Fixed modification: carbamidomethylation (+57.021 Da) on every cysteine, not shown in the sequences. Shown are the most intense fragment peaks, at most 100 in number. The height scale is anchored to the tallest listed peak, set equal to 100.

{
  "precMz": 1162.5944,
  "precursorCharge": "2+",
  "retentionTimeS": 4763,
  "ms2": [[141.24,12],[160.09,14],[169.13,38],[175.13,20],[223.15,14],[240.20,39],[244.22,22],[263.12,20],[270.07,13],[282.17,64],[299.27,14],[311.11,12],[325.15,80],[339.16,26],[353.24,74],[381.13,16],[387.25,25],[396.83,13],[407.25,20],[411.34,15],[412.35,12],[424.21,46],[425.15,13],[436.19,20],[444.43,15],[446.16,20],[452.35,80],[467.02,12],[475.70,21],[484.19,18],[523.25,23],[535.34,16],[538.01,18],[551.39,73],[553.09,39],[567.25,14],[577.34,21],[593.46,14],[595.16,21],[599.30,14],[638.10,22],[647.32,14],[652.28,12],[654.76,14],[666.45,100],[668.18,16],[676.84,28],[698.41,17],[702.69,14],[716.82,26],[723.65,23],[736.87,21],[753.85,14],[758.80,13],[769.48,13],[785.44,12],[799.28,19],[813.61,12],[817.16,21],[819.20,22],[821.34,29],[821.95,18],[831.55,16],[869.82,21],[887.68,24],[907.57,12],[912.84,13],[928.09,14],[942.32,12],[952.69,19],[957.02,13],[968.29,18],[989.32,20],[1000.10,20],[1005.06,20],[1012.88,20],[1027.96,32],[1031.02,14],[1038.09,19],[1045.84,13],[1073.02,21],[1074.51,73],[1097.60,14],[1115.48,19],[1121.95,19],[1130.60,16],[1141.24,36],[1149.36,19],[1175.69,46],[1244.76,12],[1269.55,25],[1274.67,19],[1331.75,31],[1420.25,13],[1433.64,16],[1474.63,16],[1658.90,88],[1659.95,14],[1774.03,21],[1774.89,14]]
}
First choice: APAIVVDPETGVTPGMVDESALR (prob. 0.99)
Monoisotopic mass: 2323.1730 Da | Intensity explained: 33% | Backbone bonds with an ion: 11 of 22 | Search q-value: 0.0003 | Order not shown by the fragments: A1-P2, P8-T10, P14-L22
Fragment ions:
175.13 → y1
1074.51 → y10
1175.69 → y11
1274.67 → y12
638.10 → y12^2
1331.75 → y13
1658.90 → y16
1774.03 → y17
887.68 → y17^2
169.13 → b2
240.20 → b3
353.24 → b4
452.35 → b5
551.39 → b6
666.45 → b7
141.24 → a2
1659.95 → y16 M+1
1774.89 → y17 M+1

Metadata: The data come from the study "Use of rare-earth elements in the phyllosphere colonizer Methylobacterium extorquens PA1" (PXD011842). Species sampled: Methylorubrum extorquens PA1. The sample: strain: PA1; material: bacterial cells. The proteins had been digested by trypsin. Instrument: Orbitrap Fusion (fragmentation by HCD). Fragment tolerance: 0.5 m/z.